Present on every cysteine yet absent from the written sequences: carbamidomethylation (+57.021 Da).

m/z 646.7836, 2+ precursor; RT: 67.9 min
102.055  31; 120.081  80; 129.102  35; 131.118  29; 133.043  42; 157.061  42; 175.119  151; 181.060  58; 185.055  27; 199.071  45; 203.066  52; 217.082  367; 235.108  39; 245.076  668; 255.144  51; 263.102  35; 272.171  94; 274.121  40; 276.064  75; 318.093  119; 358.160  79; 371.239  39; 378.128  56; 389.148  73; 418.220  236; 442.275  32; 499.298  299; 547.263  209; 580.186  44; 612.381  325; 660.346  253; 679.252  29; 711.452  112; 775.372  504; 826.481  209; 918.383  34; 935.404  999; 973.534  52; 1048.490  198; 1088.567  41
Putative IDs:
* DEICDIEGWR, near certain, 99%
Calculated mass: 1291.5503 Da | Precursor error: +1.8 ppm | Matched intensity: 67% | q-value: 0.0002 | Organism: Drosophila melanogaster | Residues the ladder does not order: D1-E2, G8-W9
Explained peaks:
E immonium	102.055
C(cam) immonium	133.043
y1	175.119
a2	217.082
b2	245.076
internal IC	274.121
internal CD	276.064
b3	358.160
internal ICD	389.148
y3	418.220
y4	547.263
y5	660.346
y6	775.372
y7-NH3	918.383
y7	935.404
y8	1048.490
Another precursor seems to contribute: SDDFDVIGAVPR [z=2] - b2 203.066, y2 272.171, b3 318.093, y3 371.239, y4 442.275, y5 499.298, b5 580.186, y6 612.381, y7 711.452, y8 826.481, y10 1088.567

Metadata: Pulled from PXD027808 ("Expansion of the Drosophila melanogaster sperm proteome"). The sample is from Drosophila melanogaster. Sample details: strain: w1118; material: sperm from seminal vesicles; time: 7 days old; medium: cornmeal medium. Digest: trypsin. The spectra were recorded on Q Exactive.